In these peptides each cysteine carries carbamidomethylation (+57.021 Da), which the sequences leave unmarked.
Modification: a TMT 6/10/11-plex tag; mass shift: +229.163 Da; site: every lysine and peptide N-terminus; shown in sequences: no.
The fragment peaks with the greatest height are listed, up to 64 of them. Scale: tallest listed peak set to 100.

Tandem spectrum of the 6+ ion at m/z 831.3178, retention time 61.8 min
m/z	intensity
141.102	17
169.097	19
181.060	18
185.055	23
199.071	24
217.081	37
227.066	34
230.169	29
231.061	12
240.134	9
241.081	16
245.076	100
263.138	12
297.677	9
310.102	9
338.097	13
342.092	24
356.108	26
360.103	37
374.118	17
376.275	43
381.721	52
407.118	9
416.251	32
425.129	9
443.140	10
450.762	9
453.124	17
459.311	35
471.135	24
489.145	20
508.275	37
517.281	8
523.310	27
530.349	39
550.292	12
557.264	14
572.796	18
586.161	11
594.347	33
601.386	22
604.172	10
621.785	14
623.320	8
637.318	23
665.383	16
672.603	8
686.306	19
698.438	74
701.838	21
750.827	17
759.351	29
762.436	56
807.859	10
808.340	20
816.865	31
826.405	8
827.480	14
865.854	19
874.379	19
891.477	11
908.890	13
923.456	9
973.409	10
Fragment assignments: y1 376.28, y2 523.31, y3 594.35, y3 2+ 297.68, y4 665.38, y5 762.44, y5 2+ 381.72, y6 891.48, b3 2+ 416.25, b5 2+ 557.26, b6 2+ 621.79, b7 2+ 686.31, b8 2+ 750.83, b9 2+ 808.34, b10 2+ 865.85, y2-CH4SO 459.31, y3-CH4SO 530.35, y4-CH4SO 601.39, y5-CH4SO 698.44, y6-CH4SO 827.48, b4-H3PO4 2+ 450.76, b5-H3PO4 2+ 508.28, b6-H3PO4 2+ 572.80, b7-H3PO4 2+ 637.32, b8-H3PO4 2+ 701.84, b9-H3PO4 2+ 759.35, b10-H3PO4 2+ 816.87, b11-H3PO4 2+ 874.38, int(PAA) 240.13, int(EDD-H2O) 342.09, int(DEE-H2O) 356.11, int(EDD) 360.10, int(DEE) 374.12, int(EEDD) 489.15, intact tag 230.17
Candidate: KEDS(ph)DEEEDDDS(ph)EEDEEDDEDEDEDEDEIEPAAM(ox)K, 90%
Modifications: phosphorylation on S4, phosphorylation on S12 and oxidation on M34 | Elemental formula: C182[13C]12H293N40[15N]3O103P2S | Calculated mass: 4981.8521 Da | Mass error: +2.2 ppm | Source protein: Nucleolin (NCL, P19338) | Residues: 142-176 | Taxon: Homo sapiens | Measured neutral mass: 4981.863 Da | Order not fixed by the main ion series: K1-D3, S4-D5, D11-I29

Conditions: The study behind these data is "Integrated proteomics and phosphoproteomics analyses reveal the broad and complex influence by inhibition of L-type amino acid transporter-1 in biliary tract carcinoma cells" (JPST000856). The sample analysed here came from Homo sapiens. Experimental condition: strain: KKU-213; material: biliary tract cancer cells; extract: IMAC phosphopeptide enrichment. Cleaved with trypsin. Run on Q Exactive.